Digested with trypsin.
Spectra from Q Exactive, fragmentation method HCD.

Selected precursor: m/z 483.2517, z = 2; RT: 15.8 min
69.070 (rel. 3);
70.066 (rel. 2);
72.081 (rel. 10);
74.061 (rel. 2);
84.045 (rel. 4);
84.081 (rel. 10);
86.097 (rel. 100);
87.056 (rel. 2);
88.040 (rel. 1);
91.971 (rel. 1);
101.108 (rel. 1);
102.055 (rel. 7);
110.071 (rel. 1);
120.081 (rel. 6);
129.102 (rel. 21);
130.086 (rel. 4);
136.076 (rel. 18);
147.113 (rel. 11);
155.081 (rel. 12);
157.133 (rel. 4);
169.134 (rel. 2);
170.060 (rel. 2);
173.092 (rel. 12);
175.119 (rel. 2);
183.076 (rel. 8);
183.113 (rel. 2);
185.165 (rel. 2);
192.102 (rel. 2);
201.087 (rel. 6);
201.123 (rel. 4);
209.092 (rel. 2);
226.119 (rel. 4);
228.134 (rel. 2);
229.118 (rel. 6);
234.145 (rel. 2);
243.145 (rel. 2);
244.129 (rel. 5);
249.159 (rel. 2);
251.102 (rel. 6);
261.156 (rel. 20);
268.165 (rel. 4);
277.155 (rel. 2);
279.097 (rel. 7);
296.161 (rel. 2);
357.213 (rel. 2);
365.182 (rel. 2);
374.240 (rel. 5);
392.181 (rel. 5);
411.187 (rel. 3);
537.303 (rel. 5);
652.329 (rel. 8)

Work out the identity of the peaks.
84.045 immonium E-H2O, 84.081 immonium K-NH3, 86.097 immonium L/I, 87.056 immonium N, 88.040 immonium D, 101.108 immonium K, 102.055 a1, 129.102 y1-H2O, 130.086 y1-NH3, 136.076 immonium Y, 147.113 y1, 173.092 a2, 183.076 b2-H2O, 201.087 b2, 201.123 int. ID-CO, 228.134 int. LN, 229.118 int. ID, 243.145 y2-H2O, 244.129 y2-NH3, 249.159 int. YL-CO, 251.102 int. DY-CO, 261.156 y2, 277.155 int. YL, 279.097 int. DY, 296.161 b3-H2O, 357.213 y3-NH3, 374.240 y3, 392.181 int. IDY, 411.187 b4-H2O, 537.303 y4, 652.329 y5

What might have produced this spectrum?
  EAIDYLNK | very high

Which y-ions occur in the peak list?
y1, y2, y3, y4 and y5.

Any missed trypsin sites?
Zero missed sites.

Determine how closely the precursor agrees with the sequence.
Error +2.4 ppm vs. calculated m/z 483.2506.